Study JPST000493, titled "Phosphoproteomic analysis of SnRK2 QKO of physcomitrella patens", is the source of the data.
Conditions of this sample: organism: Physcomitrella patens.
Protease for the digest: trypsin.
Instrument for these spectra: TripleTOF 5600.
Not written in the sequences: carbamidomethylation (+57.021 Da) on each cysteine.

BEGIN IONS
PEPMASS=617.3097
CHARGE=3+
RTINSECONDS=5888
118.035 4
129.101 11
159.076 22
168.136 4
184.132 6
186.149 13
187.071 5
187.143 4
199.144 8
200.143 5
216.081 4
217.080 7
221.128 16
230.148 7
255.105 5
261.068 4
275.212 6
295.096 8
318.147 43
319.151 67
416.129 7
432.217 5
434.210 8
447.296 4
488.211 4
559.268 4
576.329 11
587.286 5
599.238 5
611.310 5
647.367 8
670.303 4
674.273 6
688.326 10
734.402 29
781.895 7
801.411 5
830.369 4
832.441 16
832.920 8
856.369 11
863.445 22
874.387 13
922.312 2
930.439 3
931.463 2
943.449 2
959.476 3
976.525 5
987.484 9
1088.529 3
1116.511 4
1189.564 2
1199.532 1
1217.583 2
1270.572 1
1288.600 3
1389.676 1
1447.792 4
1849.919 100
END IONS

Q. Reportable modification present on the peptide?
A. None to report.

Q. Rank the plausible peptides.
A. DATDDRVTIESAEATKK (0.99)

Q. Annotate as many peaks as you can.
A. y1-18 at 129.101, a2 at 159.076, b2 at 187.071, y2 at 275.212, y4 at 447.296, internal-TDDR at 488.211, y5 at 576.329, parent-18^3+ at 611.310, y6 at 647.367, b6 at 674.273, y7 at 734.402, y14^2+ at 781.895, y15^2+ at 832.441, b8-18 at 856.369, y8 at 863.445, b8 at 874.387, a9 at 959.476, y9 at 976.525, b9 at 987.484, b10 at 1116.511, y13 at 1447.792, parent at 1849.919

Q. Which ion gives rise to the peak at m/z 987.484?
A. Peak m/z 987.484 -> b9: the first 9 residues (DATDDRVTI), charge 1+.

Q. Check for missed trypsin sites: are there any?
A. It contains 2, located after R6 and K16.

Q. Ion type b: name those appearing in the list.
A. b2, b6, b8, b9 and b10.

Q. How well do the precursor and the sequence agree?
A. Calculated m/z: 617.3094; error: +0.4 ppm.